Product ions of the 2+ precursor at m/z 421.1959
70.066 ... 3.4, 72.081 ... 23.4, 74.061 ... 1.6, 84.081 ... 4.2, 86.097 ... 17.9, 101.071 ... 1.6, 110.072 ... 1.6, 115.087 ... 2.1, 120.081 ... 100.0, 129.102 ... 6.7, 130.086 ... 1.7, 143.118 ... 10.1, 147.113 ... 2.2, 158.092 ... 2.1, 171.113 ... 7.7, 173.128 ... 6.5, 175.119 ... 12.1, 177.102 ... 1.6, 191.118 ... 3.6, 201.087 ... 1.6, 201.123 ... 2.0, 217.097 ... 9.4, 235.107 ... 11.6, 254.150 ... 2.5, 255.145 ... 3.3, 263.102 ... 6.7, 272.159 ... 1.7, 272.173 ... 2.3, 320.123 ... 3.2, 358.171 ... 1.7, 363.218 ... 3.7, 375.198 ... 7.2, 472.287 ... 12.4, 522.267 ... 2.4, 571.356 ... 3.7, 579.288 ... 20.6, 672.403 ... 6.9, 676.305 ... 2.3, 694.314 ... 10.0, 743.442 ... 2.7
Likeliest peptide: FDGFAER
Match confidence: 0.99
Mods: none; Formula: C38H52N10O12; Monoisotopic mass: 840.3766 Da; Mass error: +0.7 ppm; Intensity explained: 55%; Cleavages seen: 5 of 6; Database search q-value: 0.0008; Source protein: Conserved protein (COPRO5265_1265, B5Y9X0); Residues: 14-20; Protein's organism: Coprothermobacter proteolyticus
Peak labels: imm. F (120.081), y1-NH3 (158.092), y1 (175.119), int AE (201.087), a2 (235.107), b2 (263.102), b3 (320.123), y3-NH3 (358.171), y3 (375.198), y4 (522.267), y5 (579.288), y6-H2O (676.305), y6 (694.314)
Probable co-eluting peptide: VATVSLPR, 2+, precursor 421.76. Ions: b2 (171.113), b3 (272.159), y2 (272.173), y4 (472.287), y5 (571.356), y6 (672.403), y7 (743.442)

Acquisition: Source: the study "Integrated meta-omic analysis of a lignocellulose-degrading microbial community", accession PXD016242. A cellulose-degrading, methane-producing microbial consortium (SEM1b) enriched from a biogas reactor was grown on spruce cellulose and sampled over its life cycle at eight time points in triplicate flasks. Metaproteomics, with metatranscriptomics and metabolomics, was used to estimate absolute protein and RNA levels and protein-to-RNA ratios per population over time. Conditions of this sample: organism: SEM1b microbial consortium (Ruminiclostridium thermocellum, Coprothermobacter proteolyticus, Methanothermobacter thermautotrophicus and others); material: cells from culture; medium: spruce cellulose medium; time: 13 h. Peptides were generated by digestion with trypsin. Spectra from Q Exactive, fragmentation method HCD.